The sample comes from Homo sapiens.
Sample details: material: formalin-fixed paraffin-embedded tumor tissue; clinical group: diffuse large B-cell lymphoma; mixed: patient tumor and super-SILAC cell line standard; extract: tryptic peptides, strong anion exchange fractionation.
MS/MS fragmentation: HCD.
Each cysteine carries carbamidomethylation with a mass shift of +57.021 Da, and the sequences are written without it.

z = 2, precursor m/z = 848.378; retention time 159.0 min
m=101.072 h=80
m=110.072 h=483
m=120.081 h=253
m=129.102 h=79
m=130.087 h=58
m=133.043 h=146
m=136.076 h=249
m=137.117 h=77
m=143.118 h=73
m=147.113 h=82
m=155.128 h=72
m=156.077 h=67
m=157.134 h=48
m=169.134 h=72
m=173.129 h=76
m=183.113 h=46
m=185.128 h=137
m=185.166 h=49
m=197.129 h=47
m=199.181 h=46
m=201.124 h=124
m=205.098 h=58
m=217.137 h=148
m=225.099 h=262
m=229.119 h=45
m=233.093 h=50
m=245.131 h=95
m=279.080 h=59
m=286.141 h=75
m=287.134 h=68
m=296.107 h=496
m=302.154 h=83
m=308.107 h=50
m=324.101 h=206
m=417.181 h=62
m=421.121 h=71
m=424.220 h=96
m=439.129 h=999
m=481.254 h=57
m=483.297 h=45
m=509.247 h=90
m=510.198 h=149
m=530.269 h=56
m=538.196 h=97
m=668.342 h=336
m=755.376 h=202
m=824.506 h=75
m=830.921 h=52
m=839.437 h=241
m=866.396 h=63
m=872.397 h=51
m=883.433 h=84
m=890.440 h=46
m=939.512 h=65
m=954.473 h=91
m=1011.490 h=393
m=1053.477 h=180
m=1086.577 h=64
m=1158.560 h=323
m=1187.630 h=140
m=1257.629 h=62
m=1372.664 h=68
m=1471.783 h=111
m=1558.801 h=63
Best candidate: CYDVFGAQSPFGGYK
Posterior probability: 99%
Other possibilities: nothing close
PTMs: only the fixed ones
Bond coverage: 10 of 14
Source protein: Aldehyde dehydrogenase, mitochondrial (ALDH2, P05091)
Protein positions: 472-486
Precursor neutral mass: 1694.741 Da
Order not shown by the fragments: C1-Y2, P10-F11, G12-Y14
Marked peaks: 101.07 imm Q | 120.08 imm F | 129.10 y1-18 | 130.09 y1-17 | 133.04 a1 | 136.08 imm Y | 147.11 y1 | 205.10 int FG | 245.13 int PF | 287.13 int AQS | 296.11 a2 | 324.10 b2 | 421.12 b3-18 | 424.22 y4 | 439.13 b3 | 538.20 b4 | 668.34 y6 | 755.38 y7 | 883.43 y8 | 954.47 y9 | 1011.49 y10 | 1158.56 y11 | 1257.63 y12 | 1372.66 y13